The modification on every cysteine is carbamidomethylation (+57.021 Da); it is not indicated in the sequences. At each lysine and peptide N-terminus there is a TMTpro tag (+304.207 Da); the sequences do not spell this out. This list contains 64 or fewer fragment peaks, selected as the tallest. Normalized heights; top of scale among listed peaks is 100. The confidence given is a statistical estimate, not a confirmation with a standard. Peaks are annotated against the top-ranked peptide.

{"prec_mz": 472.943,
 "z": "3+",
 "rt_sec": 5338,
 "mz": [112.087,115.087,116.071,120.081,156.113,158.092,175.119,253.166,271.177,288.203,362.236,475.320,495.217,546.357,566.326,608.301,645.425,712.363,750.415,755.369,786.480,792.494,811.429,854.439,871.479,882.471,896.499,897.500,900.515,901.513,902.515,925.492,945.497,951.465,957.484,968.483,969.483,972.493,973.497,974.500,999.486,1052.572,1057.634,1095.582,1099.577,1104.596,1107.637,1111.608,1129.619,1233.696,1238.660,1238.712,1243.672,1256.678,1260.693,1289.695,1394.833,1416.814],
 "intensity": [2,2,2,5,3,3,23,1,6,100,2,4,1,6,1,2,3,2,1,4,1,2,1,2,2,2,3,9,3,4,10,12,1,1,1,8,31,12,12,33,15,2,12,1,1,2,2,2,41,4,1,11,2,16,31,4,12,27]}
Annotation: y1 = 175.12; y2 = 288.20; b1 = 362.24; b2 = 475.32; b3 = 546.36; b4 = 645.43; b5 = 792.49; b8 = 1129.62; y1-NH3 = 158.09; y2-NH3 = 271.18; y4-NH3 = 495.22; y5-NH3 = 608.30; y6-NH3 = 755.37; y7-NH3 = 854.44; b8-H2O = 1111.61; prec = 1416.81; immonium R-NH3 = 112.09; immonium F = 120.08
Rank 1: GLAVFISDIR with a sodium ion in place of a proton (+21.982 Da) (unlocalised)
Probability correct: 90%
Other possibilities: -

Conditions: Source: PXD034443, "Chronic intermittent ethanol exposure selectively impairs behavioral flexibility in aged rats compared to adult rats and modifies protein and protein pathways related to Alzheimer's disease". The biological material was derived from Rattus norvegicus. The digesting enzyme was trypsin. Measurements were performed with Q Exactive HF as the instrument.